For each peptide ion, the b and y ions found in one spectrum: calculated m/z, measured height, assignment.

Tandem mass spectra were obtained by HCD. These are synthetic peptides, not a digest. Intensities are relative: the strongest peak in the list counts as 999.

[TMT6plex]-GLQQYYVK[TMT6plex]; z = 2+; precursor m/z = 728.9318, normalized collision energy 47
287.192:999 [b1]
376.276:529 [y1]
400.276:619 [b2]
475.344:290 [y2]
528.334:739 [b3]
638.407:200 [y3]
656.393:639 [b4]
801.471:80 [y4]
819.456:300 [b5]
982.520:80 [b6]

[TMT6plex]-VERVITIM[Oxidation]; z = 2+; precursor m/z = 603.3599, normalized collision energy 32
166.053:410 [y1]
279.137:140 [y2]
329.239:80 [b1]
357.229:60 [b4++]
380.185:40 [y3]
413.771:170 [b5++]
458.281:100 [b2]
464.295:609 [b6++]
493.269:20 [y4]
520.837:999 [b7++]
614.382:40 [b3]
713.451:40 [b4]
748.439:40 [y6]
826.535:100 [b5]
877.481:90 [y7]
927.582:190 [b6]
1040.667:120 [b7]

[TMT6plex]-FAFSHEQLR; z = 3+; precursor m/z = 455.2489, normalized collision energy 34
175.119:250 [y1]
288.203:100 [y2]
341.685:509 [y5++]
377.239:220 [b1]
385.201:130 [y6++]
410.221:140 [b5++]
416.262:420 [y3]
448.276:749 [b2]
458.735:30 [y7++]
474.742:160 [b6++]
494.254:40 [y8++]
538.772:100 [b7++]
545.304:999 [y4]
595.344:549 [b3]
682.376:839 [b4]
769.395:130 [y6]
916.464:30 [y7]
987.501:20 [y8]

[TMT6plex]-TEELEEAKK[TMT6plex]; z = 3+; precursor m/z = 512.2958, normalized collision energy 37
252.689:90 [y2++]
288.208:180 [y3++]
331.218:40 [b1]
352.729:60 [y4++]
376.276:999 [y1]
417.250:40 [y5++]
460.260:130 [b2]
473.792:50 [y6++]
504.371:350 [y2]
538.313:20 [y7++]
575.408:270 [y3]
589.303:559 [b3]
602.835:30 [y8++]
702.387:330 [b4]
704.450:140 [y4]
831.430:350 [b5]
833.493:60 [y5]
960.472:180 [b6]
1031.509:50 [b7]

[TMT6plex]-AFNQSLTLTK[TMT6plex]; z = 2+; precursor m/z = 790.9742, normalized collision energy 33
301.207:999 [b1]
376.276:777 [y1]
448.276:555 [b2]
477.323:777 [y2]
562.319:444 [b3]
590.407:444 [y3]
690.377:444 [b4]
691.455:555 [y4]
777.409:444 [b5]
804.539:333 [y5]
890.493:222 [b6]
891.571:333 [y6]
991.541:333 [b7]
1019.630:111 [y7]
1104.625:111 [b8]
1133.673:222 [y8]
1205.673:111 [b9]
1280.741:222 [y9]